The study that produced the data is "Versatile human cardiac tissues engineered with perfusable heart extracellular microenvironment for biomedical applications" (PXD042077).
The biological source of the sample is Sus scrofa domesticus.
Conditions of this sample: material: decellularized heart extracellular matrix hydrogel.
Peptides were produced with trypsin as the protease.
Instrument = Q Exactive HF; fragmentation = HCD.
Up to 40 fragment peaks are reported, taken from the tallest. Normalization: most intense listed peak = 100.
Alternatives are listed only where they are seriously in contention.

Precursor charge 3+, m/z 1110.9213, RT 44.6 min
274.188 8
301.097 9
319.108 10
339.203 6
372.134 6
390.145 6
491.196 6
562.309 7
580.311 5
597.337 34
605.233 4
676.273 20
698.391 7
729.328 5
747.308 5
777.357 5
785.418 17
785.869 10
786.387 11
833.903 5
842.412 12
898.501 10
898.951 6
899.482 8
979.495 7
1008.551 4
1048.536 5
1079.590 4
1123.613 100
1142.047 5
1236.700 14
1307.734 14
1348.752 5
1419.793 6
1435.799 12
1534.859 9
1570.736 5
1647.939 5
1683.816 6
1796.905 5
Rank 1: (cam)-C(cam)TATNAAGTTQSHVLLLVQALPQISTPPEVR
Est. probability: 0.75
Precursor neutral mass: 3329.742 Da
Assigned peaks:
m/z 274.188: y2
m/z 597.337: y5
m/z 698.391: y6
m/z 785.418: y7
m/z 898.501: y8
m/z 1123.613: y10
m/z 562.309: y10^2+
m/z 1236.700: y11
m/z 1307.734: y12
m/z 1435.799: y13
m/z 1534.859: y14
m/z 1647.939: y15
m/z 319.108: b2
m/z 390.145: b3
m/z 491.196: b4
m/z 605.233: b5
m/z 676.273: b6
m/z 747.308: b7
m/z 729.328: b14^2+
m/z 1570.736: b15
m/z 785.869: b15^2+
m/z 1683.816: b16
m/z 842.412: b16^2+
m/z 1796.905: b17
m/z 898.951: b17^2+
m/z 580.311: y5-NH3
m/z 1008.551: y9-H2O
m/z 301.097: b2-H2O
m/z 372.134: b3-H2O
m/z 777.357: b15-NH3^2+
m/z 833.903: b16-NH3^2+
m/z 339.203: internal LPQ